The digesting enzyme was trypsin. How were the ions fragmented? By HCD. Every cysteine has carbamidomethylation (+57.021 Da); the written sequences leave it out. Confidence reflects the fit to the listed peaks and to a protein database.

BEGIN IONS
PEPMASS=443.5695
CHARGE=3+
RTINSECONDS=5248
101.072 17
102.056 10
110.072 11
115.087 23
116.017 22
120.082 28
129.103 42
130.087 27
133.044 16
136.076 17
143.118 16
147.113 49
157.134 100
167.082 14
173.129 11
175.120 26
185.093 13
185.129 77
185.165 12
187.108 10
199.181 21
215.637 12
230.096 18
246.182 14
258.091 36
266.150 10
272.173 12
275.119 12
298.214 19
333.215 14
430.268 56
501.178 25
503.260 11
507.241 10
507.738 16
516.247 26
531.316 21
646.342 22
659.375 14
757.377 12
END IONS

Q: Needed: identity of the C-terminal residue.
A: K, lysine.

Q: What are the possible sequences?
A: AILPCQDTPSVK (prob. 99%)

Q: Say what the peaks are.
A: 101.072 Imm-Q | 129.103 y1-H2O | 130.087 y1-NH3 | 133.044 Imm-C(cam) | 147.113 y1 | 157.134 a2 | 167.082 int(PS-H2O) | 185.093 int(PS) | 185.129 b2 | 187.108 int(SV) | 215.637 y4^2 | 230.096 int(PC-CO) | 246.182 y2 | 258.091 int(PC) | 298.214 b3 | 333.215 y3 | 430.268 y4 | 501.178 int(PCQD) | 507.241 y9-H2O^2 | 507.738 y9-NH3^2 | 516.247 y9^2 | 531.316 y5 | 646.342 y6 | 757.377 y7-NH3

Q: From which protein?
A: Leukotriene A-4 hydrolase (LTA4H, P09960), residues 143 to 154.